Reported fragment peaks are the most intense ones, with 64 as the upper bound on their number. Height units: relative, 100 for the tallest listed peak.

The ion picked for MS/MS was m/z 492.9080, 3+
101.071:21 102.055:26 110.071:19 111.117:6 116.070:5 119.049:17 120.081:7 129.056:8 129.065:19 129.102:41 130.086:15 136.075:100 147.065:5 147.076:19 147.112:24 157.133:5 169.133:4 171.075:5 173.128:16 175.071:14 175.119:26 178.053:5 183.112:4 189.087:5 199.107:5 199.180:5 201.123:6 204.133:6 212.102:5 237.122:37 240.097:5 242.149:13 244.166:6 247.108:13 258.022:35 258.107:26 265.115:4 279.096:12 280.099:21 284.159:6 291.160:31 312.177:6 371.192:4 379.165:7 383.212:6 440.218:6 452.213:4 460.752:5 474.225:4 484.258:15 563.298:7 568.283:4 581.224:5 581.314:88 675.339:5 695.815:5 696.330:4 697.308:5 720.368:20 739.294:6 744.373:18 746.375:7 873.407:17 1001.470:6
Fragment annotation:
  175.119 y(1)
  312.177 y(2)
  383.212 y(3)
  484.258 y(4)
  581.314 y(5)
  291.160 y(5)²⁺
  744.373 y(6)
  873.407 y(7)
  1001.470 y(8)
  175.071 b(2)
  563.298 y(5)-H2O
  258.107 b(3)-H2O
  147.076 a(2)
  171.075 int. ST-H2O
  173.128 int. SL-CO
  183.112 int. SL-H2O
  189.087 int. ST
  199.107 int. PT
  201.123 int. SL
  242.149 int. LQ
  371.192 int. LQE
  101.071 immonium Q
  102.055 immonium E
  110.071 immonium H
  136.075 immonium Y
Best hit: SSTSLQEYPTAHR
How sure: 99%
Modifications: none; Error: +1.1 ppm; Intensity explained: 56%; Protein: J domain-containing protein (dnajc13, Q54LZ3); Location: 258-270; Protein's organism: Dictyostelium discoideum; Observed mass: 1475.702 Da

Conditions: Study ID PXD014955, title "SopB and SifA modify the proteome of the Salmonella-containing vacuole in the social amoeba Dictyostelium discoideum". Species in the dataset: Dictyostelium discoideum and Salmonella enterica subsp. enterica serovar Typhimurium str. 14028S. Conditions of this sample: fraction: gel slice 3. Enzymatic digestion was performed using trypsin. The measurements used Q Exactive as the mass spectrometer and HCD for fragmentation.